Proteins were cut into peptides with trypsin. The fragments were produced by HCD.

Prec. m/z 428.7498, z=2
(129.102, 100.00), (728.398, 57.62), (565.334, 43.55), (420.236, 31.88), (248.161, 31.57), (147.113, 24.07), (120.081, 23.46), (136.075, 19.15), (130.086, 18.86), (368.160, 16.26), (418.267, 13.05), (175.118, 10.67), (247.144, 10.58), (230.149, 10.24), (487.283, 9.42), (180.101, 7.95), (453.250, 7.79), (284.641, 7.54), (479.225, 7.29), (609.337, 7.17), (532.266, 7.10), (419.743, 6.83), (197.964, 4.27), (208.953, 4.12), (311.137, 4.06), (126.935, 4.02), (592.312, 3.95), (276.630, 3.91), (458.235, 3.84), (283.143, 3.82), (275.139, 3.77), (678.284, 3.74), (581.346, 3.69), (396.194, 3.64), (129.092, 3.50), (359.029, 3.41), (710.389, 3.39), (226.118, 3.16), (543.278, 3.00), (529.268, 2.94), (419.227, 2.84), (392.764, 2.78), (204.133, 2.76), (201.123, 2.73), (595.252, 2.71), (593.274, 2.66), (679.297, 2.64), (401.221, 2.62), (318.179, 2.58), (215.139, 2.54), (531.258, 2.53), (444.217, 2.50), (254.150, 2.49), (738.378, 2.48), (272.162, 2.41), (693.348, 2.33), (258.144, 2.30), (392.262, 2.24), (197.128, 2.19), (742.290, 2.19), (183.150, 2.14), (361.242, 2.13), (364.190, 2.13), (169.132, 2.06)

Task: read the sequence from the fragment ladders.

Precursor record: m/z 428.7498 | charge 2+ | neutral mass 855.485 Da.

In the y series, reading runs from the C-terminus and begins at water plus a proton (19.018):
y1 147.113: +128.095 = K
y2 248.161: +101.048 = T
y3 361.242: +113.081 = L/I
y4 418.267: +57.025 = G
y5 565.334: +147.067 = F
y6 728.398: +163.064 = Y
Last y ion to MH+: 128.09 = K

b ions: N-terminus first, starting mass one proton (1.007):
b? 609.337: +608.330 = a gap of unknown composition
b? 710.389: +101.052 = T
The whole peptide (MH+ - H2O) lies 128.09 above the last b ion, matching K

The matching sequence is KYFGITK, which has a calculated mass of 855.485 Da. The masses do not tell L from I, so that choice is not read from the ladders.

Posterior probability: 0.99
Matched peaks:
immonium F: 120.081
y1-H2O: 129.102
y1-NH3: 130.086
immonium Y: 136.075
y1: 147.113
int. IT-H2O: 197.128
y4-NH3 2+: 201.123
int. IT: 215.139
y2-H2O: 230.149
y2: 248.161
int. GIT-H2O: 254.150
int. GIT: 272.162
b2-NH3: 275.139
int. YF-CO: 283.143
int. YF: 311.137
int. FGI: 318.179
y3: 361.242
int. YFG: 368.160
y4: 418.267
int. FGIT: 419.227
precursor-H2O 2+: 419.743
precursor-NH3 2+: 420.236
b4-NH3: 479.225
y5: 565.334
a5: 581.346
b5-NH3: 592.312
b5: 609.337
b6: 710.389
y6: 728.398